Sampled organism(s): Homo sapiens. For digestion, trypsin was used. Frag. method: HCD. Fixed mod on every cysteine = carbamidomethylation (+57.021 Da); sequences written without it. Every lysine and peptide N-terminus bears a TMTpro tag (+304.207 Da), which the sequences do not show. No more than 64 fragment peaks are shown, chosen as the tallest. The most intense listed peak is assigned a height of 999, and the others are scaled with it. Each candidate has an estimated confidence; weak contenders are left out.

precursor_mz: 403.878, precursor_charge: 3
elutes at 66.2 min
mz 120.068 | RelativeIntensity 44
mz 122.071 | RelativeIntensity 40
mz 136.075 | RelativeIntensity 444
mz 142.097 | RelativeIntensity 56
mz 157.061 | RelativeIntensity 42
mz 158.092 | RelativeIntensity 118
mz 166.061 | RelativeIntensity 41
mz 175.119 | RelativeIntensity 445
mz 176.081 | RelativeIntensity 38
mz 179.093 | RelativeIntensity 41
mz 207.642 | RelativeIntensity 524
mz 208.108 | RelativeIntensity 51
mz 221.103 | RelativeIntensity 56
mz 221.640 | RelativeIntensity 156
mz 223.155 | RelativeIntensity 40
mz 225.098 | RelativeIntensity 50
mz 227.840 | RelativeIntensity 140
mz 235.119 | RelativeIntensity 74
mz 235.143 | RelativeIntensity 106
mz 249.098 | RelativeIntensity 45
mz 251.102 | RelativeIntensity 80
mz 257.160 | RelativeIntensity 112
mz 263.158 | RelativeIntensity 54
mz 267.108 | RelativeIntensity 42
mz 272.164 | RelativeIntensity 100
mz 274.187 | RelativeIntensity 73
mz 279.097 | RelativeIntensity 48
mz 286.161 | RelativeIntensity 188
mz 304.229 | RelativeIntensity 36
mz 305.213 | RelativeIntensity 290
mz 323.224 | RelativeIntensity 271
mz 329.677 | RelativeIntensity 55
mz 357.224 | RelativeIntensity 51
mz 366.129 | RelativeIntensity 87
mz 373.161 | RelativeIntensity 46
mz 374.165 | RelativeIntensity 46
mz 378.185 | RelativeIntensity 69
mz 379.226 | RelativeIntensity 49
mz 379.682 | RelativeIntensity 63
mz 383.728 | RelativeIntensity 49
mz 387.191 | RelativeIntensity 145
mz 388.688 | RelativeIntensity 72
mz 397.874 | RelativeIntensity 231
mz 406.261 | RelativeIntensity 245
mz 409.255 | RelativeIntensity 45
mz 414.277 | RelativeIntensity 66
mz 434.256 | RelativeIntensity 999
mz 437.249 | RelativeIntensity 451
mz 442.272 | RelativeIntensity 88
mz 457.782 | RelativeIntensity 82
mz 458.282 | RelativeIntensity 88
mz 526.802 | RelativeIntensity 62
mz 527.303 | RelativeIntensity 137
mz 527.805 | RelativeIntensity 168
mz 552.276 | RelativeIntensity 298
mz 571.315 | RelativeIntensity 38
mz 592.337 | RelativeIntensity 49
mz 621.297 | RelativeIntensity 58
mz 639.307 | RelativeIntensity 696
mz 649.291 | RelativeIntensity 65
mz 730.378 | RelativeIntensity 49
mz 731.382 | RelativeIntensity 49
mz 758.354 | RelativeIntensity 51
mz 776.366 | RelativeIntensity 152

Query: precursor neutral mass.
Subtract 1.00728 from the m/z and multiply the result by 3: 1208.612 Da.

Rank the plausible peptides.
- EHSDYVR - 99%

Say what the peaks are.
[(136.08, "imm(Y)"), (158.09, "y1-NH3"), (175.12, "y1"), (225.10, "internal HS"), (251.10, "internal DY-CO"), (257.16, "y2-NH3"), (274.19, "y2"), (279.10, "internal DY"), (286.16, "b2²⁺"), (305.21, "tag ion"), (329.68, "b3²⁺"), (366.13, "internal SDY"), (378.19, "b4-H2O²⁺"), (379.68, "y6-H2O²⁺"), (387.19, "b4²⁺"), (388.69, "y6²⁺"), (397.87, "prec-H2O³⁺"), (406.26, "a1"), (434.26, "b1"), (437.25, "y3"), (552.28, "y4"), (571.32, "b2"), (621.30, "y5-H2O"), (639.31, "y5"), (758.35, "y6-H2O"), (776.37, "y6")]

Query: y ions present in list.
y1, y2, y3, y4, y5 and y6.

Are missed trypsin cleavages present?
No, none.

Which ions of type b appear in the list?
b1, b2, b3 and b4.